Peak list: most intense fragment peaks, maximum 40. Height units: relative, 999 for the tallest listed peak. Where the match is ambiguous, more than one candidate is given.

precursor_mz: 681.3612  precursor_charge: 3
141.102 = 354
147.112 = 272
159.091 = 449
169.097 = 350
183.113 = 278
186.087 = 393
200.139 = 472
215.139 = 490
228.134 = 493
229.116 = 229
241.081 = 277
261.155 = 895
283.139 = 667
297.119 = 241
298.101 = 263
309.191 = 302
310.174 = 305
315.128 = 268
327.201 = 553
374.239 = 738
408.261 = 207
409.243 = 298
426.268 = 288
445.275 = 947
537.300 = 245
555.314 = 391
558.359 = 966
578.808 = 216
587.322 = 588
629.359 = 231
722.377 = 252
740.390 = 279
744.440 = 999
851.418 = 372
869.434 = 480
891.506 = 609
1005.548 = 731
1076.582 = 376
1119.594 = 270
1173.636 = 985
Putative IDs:
  QVVVEGQEPANFWLALGGK (prob. 99%)
Modifications: none | Molecular formula: C94H144N24O27 | Calculated monoisotopic mass: 2041.0633 Da | Mass error: -0.7 ppm | Bonds covered: 15 of 18 | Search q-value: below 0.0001 | Source protein: Villin-1 (VIL1, Q3SZP7) | Protein positions: 583-601 | Organism: Bos taurus | Residues the ladder does not order: Q1-V2, G6-Q7
What each peak is: {"y7": 744.44, "y11": 1173.64, "y6": 558.36, "y5": 445.28, "y3": 261.16, "y4": 374.24, "y9": 1005.55, "int. PAN": 283.14, "y8": 891.51, "y11++": 587.32, "b3": 327.20, "b2": 228.13, "b8": 869.43, "a2": 200.14, "immonium W": 159.09, "int. GQ": 186.09, "b5": 555.31, "y10": 1076.58, "b8-H2O": 851.42, "int. PA-CO": 141.10, "int. PA": 169.10, "b3-NH3": 310.17, "b3-H2O": 309.19, "b4-NH3": 409.24, "b4": 426.27, "b7": 740.39, "y1": 147.11, "int. EGQ": 315.13, "b7-H2O": 722.38, "b5-H2O": 537.30, "int. EGQ-H2O": 297.12, "int. VE": 229.12, "y11-NH3++": 578.81, "b4-H2O": 408.26}

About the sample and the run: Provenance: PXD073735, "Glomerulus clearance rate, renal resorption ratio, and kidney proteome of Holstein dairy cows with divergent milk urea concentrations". This one is from Bos taurus. Recorded for this sample: strain: German Holstein; material: kidney cortex and medulla; medium: total mixed ration, 15% crude protein. The digesting enzyme was trypsin. Mass spectrometer: Q Exactive HF.